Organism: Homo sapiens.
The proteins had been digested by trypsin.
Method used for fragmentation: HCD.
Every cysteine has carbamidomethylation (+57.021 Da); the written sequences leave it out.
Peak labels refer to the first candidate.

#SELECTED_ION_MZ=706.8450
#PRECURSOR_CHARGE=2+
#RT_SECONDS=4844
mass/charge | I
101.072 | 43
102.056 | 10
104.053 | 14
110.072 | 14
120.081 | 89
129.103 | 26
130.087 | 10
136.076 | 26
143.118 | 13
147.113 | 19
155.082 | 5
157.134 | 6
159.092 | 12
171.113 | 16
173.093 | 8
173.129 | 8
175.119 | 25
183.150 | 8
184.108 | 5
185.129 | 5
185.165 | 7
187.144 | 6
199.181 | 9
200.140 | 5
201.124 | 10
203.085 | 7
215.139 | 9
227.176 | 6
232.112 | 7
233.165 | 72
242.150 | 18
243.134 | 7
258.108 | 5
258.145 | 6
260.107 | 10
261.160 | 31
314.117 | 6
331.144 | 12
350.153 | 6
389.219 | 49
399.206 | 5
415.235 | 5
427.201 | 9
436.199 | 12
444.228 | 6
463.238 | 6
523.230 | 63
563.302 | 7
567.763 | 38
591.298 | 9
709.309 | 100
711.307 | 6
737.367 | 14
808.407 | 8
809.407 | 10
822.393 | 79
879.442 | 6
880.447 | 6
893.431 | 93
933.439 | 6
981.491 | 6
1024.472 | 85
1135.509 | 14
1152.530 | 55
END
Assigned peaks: {"imm Q": 101.072, "imm M": 104.053, "imm F": 120.081, "internal-AL-CO": 157.134, "imm W": 159.092, "y1": 175.119, "internal-AL": 185.129, "internal-MA": 203.085, "internal-QM-CO": 232.112, "a2": 233.165, "internal-LQ": 242.150, "internal-QM": 260.107, "b2": 261.160, "internal-QMA": 331.144, "b3": 389.219, "y3": 436.199, "internal-LQMA": 444.228, "y4": 523.230, "a5": 563.302, "y9-H2O++": 567.763, "b5": 591.298, "y5": 709.309, "y6": 822.393, "y7": 893.431, "y8": 1024.472, "y9-NH3": 1135.509, "y9": 1152.530}
Call: FLQMALWSCTR
How sure: secure
Modified residues: only the fixed ones | Elemental formula: C63H97N17O16S2 | Monoisotopic mass: 1411.6741 Da | Intensity explained: 74% | Cleavages seen: 8 of 10 | Protein: E3 ubiquitin-protein ligase RNF213 (RNF213, Q63HN8) | Position in protein: 3786-3796 | Species: Homo sapiens | Order not shown by the fragments: F1-L2, C9-T10